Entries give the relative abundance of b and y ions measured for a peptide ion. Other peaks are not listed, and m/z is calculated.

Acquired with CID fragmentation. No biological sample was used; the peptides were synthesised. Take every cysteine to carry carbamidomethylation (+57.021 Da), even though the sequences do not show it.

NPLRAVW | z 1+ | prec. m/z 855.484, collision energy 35
651.394 | 1000 [b6]
481.288 | 550 [b4]
552.325 | 390 [b5]
531.304 | 310 [y4]
644.388 | 270 [y5]
741.441 | 240 [y6]
325.187 | 150 [b3]
375.203 | 10 [y3]

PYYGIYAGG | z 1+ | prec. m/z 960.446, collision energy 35
828.393 | 1000 [b7]
757.356 | 630 [b6]
594.292 | 460 [b5]
885.414 | 280 [b8]
481.208 | 160 [b4]
700.330 | 140 [y7]
424.187 | 80 [b3]
537.267 | 30 [y6]
367.161 | 10 [y4]
863.393 | 10 [y8]

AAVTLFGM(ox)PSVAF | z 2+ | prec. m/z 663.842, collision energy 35
520.277 | 1000 [y5]
807.407 | 890 [b8]
871.402 | 870 [y8]
724.333 | 770 [y7]
603.350 | 760 [b6]
1090.560 | 650 [b11]
456.282 | 430 [b5]
1161.597 | 390 [b12]
1085.534 | 280 [y10]
237.123 | 190 [y2]
984.486 | 170 [y9]
343.198 | 120 [b4]
242.150 | 70 [b3]
904.460 | 70 [b9]
991.492 | 40 [b10]
423.224 | 30 [y4]
336.192 | 10 [y3]